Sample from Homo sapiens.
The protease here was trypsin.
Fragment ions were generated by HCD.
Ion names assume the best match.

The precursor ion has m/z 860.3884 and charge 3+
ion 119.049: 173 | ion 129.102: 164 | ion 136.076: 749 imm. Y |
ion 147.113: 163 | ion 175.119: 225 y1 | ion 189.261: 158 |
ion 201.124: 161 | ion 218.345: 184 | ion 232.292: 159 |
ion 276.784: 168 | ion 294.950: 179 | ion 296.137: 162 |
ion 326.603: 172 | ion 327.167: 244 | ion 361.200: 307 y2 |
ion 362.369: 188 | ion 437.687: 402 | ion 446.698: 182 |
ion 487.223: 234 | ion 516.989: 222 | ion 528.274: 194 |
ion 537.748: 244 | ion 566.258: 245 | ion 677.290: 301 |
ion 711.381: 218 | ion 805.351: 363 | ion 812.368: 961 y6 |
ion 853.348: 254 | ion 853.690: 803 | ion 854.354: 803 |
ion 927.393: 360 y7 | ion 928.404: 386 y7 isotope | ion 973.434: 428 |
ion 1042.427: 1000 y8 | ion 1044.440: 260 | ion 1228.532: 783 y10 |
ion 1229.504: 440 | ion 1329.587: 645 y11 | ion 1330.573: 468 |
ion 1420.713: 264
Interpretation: [+42.0106]-YGSGSGQQSVTGVTSVDDSNSYWR
Probability correct: 90%
Modifications: acetylation on the N-terminus; Calculated mass: 2578.1208 Da; Explained intensity: 39%; Neutral mass: 2578.143 Da; Order taken from the database: Y1-V13, S15-V16, S19-Y22